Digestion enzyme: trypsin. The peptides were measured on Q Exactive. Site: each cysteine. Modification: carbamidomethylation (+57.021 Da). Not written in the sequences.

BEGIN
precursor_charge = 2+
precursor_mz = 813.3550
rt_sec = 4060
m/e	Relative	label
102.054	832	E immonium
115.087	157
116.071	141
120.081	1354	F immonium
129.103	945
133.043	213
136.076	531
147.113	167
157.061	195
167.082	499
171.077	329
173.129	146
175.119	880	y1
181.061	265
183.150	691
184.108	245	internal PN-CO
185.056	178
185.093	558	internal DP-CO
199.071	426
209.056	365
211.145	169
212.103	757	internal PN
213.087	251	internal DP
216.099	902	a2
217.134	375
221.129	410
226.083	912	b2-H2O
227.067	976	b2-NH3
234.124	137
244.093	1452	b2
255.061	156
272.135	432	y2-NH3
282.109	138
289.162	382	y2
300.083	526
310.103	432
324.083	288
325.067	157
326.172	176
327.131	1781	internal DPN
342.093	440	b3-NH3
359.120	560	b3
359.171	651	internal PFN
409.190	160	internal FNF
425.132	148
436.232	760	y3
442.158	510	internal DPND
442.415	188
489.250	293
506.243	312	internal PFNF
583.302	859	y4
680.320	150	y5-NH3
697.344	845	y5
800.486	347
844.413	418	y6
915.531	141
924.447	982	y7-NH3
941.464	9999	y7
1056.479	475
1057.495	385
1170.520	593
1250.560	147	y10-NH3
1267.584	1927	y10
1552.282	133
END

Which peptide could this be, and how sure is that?
NEDPNDPFNFFNR
Confidence: confident, 99%

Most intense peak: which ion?
m/z 941.464 is y7: the last 7 residues (PFNFFNR), charge 1+.

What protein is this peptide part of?
ATP-dependent zinc metalloprotease FtsH (ftsH, A0A0B7GPU4, Treponema phagedenis), residues 10 to 22.